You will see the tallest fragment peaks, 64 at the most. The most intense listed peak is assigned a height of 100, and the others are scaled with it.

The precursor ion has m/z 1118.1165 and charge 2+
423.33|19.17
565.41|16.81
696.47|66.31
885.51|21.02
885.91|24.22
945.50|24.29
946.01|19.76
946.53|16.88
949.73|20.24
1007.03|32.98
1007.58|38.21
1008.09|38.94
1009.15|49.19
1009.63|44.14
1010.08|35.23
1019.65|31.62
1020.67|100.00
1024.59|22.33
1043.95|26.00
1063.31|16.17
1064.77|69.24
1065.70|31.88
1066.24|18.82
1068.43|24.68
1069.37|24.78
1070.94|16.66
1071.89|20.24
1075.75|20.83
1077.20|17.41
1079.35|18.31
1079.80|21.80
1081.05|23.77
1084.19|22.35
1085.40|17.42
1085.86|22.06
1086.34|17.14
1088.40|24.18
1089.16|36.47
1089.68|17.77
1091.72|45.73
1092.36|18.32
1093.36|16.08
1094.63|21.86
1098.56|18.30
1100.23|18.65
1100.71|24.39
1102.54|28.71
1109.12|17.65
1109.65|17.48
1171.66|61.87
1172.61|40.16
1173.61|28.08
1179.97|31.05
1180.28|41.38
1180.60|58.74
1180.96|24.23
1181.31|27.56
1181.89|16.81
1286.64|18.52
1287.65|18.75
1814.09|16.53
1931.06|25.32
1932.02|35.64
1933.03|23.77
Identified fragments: y3 +FTR at 423.33, y9 at 1024.59, y10 +F at 1171.66, y11 +D at 1286.64, b3 +[iTRAQ8plex]-VIK[iTRAQ8plex] at 949.73, b4 +D at 1064.77, prec-H2O++ at 1109.12, b4 isotope at 1065.70, y10 isotope at 1172.61, y11 isotope at 1287.65
Leading candidate: [iTRAQ8plex]-VIK[iTRAQ8plex]DFMIQGGDFTR
Probability correct: 90%
Mods: an iTRAQ 8-plex tag on the N-terminus and an iTRAQ 8-plex tag on K3
Chemical formula: C87[13C]14H163N25[15N]2O27S
Theoretical neutral mass: 2234.2343 Da
Share of listed intensity explained: 18%
Backbone bonds with an ion: 4 of 13
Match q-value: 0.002
Protein: Peptidyl-prolyl cis-trans isomerase B (Ppib, P24368)
Residues: 96-109
Organism: Rattus norvegicus
Precursor neutral mass: 2234.218 Da
Residues the ladder does not order: V1-K3, M6-D11, F12-R14

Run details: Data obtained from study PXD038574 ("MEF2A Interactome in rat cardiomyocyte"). Sample species: Rattus norvegicus. Experimental condition: strain: Sprague Dawley; material: primary neonatal cardiomyocytes; treatment: anti-Flag immunoprecipitation; medium: DMEM/F12 with 10% fetal bovine serum; mixed conditions: 3 Flag-MEF2A transfected and 3 non-transfected control IPs. Digestion: trypsin. Mass spectrometer Orbitrap Fusion, fragmentation CID. Expect fragment mass errors of up to 0.5 m/z.